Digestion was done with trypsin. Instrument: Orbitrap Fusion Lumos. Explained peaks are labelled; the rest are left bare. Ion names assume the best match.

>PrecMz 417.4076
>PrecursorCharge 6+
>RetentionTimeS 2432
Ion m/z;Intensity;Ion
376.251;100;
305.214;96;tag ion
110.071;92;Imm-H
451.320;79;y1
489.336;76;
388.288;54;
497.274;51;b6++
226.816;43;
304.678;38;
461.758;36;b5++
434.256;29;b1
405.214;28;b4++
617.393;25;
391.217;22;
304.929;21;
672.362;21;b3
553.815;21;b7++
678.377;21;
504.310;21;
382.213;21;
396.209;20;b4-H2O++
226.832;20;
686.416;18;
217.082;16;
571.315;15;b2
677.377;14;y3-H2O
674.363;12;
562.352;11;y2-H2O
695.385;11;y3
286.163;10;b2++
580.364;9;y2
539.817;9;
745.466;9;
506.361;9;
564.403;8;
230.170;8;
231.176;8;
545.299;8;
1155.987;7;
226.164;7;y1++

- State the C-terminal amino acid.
  K, lysine.

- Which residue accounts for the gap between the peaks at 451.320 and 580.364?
  Between the peaks lies a gap of 129.044, matching glutamate (E), for which the residue mass is 129.043.

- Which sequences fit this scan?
  [TMTpro]-EHTHLALHK[TMTpro]EDEK[TMTpro]
Probability: 99%

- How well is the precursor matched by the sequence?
  The calculated m/z equals 417.4083; accordingly, the error equals -1.7 ppm.

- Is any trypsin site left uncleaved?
  1 missed: after K9.

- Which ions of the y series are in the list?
  y1, y2 and y3.

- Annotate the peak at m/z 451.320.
  m/z 451.320 represents y1, namely the last residue (K), charge 1+.